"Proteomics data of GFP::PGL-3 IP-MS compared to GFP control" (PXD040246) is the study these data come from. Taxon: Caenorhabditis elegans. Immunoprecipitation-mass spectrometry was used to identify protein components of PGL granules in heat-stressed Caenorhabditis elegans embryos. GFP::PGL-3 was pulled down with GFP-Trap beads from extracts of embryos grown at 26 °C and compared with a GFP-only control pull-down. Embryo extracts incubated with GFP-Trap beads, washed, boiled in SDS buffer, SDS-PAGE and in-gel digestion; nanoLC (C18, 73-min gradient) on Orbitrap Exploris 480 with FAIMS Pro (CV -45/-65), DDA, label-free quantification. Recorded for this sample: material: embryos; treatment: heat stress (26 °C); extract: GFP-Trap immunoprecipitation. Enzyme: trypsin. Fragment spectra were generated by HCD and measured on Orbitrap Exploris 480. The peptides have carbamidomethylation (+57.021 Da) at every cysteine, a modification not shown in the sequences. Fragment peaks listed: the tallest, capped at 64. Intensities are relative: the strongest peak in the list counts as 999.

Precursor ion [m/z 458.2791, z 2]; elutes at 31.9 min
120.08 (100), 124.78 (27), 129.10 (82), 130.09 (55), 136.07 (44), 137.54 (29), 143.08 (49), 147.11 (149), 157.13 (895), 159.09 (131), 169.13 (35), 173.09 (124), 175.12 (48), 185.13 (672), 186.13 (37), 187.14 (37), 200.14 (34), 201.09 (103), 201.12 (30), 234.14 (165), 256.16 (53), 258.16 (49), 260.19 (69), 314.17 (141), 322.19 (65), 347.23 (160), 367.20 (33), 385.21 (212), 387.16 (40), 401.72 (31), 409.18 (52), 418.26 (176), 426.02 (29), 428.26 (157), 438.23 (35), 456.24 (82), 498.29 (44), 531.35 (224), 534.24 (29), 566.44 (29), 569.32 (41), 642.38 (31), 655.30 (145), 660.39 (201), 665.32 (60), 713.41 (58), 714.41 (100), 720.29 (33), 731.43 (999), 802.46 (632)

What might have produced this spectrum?
LAAELALSK
Confidence: very high, 99%
Not ruled out: -

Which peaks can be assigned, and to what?
147.11 = y1 +K, 234.14 = y2 +S, 347.23 = y3 +L, 418.26 = y4 +A, 531.35 = y5 +L, 660.39 = y6 +E, 731.43 = y7 +A, 802.46 = y8 +A, 185.13 = b2 +LA, 256.16 = b3 +A, 385.21 = b4 +E, 498.29 = b5 +L, 569.32 = b6 +A, 129.10 = y1-H2O, 130.09 = y1-NH3, 201.12 = y4-NH3^2+, 642.38 = y6-H2O, 322.19 = y6-NH3^2+, 713.41 = y7-H2O, 157.13 = a2, 143.08 = AA internal, 173.09 = AE-CO internal, 201.09 = AE internal, 314.17 = AEL internal, 186.13 = b2 isotope

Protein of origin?
Arrestin C-terminal-like domain-containing protein (arrd-25, Q17624), residues 180 to 188.

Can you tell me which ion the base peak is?
Peak at m/z 731.43, assigned y7: the last 7 residues (AELALSK), charge 1+.

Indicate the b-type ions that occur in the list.
b2, b3, b4, b5 and b6.